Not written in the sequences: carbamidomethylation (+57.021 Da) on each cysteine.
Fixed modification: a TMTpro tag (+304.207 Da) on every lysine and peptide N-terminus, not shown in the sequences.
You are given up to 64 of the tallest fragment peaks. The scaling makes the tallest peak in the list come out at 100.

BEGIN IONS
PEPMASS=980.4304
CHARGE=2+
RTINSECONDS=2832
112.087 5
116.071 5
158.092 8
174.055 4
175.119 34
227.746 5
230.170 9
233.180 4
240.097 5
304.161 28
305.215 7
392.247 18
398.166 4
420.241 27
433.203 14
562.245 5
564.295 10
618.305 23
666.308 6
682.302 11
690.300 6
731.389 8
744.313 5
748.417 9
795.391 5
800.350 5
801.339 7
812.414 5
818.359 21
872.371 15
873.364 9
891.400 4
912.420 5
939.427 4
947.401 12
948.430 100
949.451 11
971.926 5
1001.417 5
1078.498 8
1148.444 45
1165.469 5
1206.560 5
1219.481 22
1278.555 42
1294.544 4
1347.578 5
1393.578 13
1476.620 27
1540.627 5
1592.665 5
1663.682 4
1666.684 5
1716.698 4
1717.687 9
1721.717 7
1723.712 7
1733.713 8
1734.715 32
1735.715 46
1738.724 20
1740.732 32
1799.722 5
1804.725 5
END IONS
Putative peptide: DM[Oxidation]DLW[Dioxidation]EQQEEER, probability 0.90
Modifications: oxidation on M2 and dioxidation on W5 | Theoretical neutral mass: 1958.8488 Da | Share of listed intensity explained: 61% | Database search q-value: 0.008 | Protein match: Eukaryotic translation initiation factor 3 subunit A (EIF3A, Q14152) | Taxon: Homo sapiens | Measured neutral mass: 1958.846 Da | Order taken from the database: none
Ion assignments: 112.087 = immonium R-NH3, 158.092 = y(1)-NH3, 175.119 = y(1), 304.161 = y(2), 305.215 = cleaved tag, 392.247 = a(1), 420.241 = b(1), 433.203 = y(3), 562.245 = y(4), 618.305 = b(3)-CH4SO, 682.302 = b(3), 690.300 = y(5), 731.389 = b(4)-CH4SO, 795.391 = b(4), 800.350 = y(6)-H2O, 801.339 = y(6)-NH3, 818.359 = y(6), 947.401 = y(7), 948.430 = precursor-CH4SO 2+, 949.451 = b(5)-CH4SO, 971.926 = precursor-NH3 2+, 1078.498 = b(6)-CH4SO, 1148.444 = y(8)-NH3, 1165.469 = y(8), 1206.560 = b(7)-CH4SO, 1278.555 = y(9), 1393.578 = y(10), 1476.620 = y(11)-CH4SO, 1540.627 = y(11)

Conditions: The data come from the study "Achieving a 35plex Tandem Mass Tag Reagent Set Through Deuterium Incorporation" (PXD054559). The origin of the sample is Homo sapiens. Conditions of this sample: material: cells. The enzyme used for digestion was trypsin. Fragmentation by HCD.